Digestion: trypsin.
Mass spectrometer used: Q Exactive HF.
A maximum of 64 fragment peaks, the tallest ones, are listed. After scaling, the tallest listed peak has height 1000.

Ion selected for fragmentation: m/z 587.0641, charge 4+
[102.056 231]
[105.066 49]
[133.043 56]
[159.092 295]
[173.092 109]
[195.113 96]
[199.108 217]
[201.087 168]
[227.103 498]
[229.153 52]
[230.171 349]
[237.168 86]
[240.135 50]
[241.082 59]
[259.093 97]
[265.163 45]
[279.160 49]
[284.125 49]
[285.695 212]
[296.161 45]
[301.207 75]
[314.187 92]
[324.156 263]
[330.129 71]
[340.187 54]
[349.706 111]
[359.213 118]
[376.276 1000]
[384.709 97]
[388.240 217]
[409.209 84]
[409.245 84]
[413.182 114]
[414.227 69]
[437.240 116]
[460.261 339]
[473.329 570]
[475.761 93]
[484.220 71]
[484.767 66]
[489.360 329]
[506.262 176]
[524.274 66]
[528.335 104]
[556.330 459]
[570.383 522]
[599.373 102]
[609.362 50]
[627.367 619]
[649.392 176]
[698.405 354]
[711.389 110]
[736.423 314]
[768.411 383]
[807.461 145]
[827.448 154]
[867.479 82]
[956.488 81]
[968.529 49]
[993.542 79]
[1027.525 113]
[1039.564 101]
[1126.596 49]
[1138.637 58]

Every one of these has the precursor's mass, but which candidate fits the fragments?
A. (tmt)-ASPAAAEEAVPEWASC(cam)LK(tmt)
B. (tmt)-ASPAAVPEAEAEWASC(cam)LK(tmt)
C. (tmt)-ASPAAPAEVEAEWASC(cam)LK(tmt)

It's A: (tmt)-ASPAAAEEAVPEWASC(cam)LK(tmt). Matched b and y ion counts: 15 for A, 10 for B and 10 for C.

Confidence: 0.99
Fragment matches: 376.276 [y(1)]; 489.360 [y(2)]; 649.392 [y(3)]; 736.423 [y(4)]; 807.461 [y(5)]; 993.542 [y(6)]; 301.207 [b(1)]; 388.240 [b(2)]; 556.330 [b(4)]; 627.367 [b(5)]; 698.405 [b(6)]; 827.448 [b(7)]; 956.488 [b(8)]; 1027.525 [b(9)]; 1126.596 [b(10)]; 609.362 [b(5)-H2O]; 528.335 [a(4)]; 599.373 [a(5)]; 173.092 [AE-CO internal]; 199.108 [PE-CO internal]; 201.087 [AE internal]; 227.103 [PE internal]; 240.135 [PAA internal]; 241.082 [EE-H2O internal]; 259.093 [EE internal]; 330.129 [AEE internal]; 413.182 [PEW internal]; 484.220 [PEWA internal]; 102.056 [immonium E]; 133.043 [immonium C(cam)]; 159.092 [immonium W]; 230.171 [intact tag]